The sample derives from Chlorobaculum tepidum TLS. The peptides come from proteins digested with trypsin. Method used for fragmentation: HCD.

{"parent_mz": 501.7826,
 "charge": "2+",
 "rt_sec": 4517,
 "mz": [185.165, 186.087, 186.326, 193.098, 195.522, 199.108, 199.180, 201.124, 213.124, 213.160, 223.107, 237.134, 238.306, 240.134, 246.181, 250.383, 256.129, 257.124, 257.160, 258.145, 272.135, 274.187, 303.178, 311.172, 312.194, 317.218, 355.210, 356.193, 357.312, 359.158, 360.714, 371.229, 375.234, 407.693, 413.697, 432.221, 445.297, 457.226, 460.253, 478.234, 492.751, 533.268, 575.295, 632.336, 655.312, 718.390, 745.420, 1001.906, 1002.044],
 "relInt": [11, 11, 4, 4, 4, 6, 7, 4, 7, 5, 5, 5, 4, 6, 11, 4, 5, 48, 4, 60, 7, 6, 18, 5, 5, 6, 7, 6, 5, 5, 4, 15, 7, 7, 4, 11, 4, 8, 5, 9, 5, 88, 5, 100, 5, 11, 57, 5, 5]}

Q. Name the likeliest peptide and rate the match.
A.
- SGLLVTEGAR - very high

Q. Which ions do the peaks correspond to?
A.
- 632.34: y6
- 533.27: y5
- 258.15: b3
- 745.42: y7
- 303.18: y3
- 371.23: b4
- 432.22: y4
- 185.17: internal-LV-CO
- 240.13: b3-H2O
- 213.16: internal-LV
- 359.16: internal-TEGA
- 201.12: internal-VT

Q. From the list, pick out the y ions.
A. y3, y4, y5, y6 and y7.

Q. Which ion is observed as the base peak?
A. That's y6 at m/z 632.336, in other words the last 6 residues (VTEGAR), charge 1+.

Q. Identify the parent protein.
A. succinate dehydrogenase (CT2042, Q8KAV9), residues 241 to 250.

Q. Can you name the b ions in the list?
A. b3 and b4.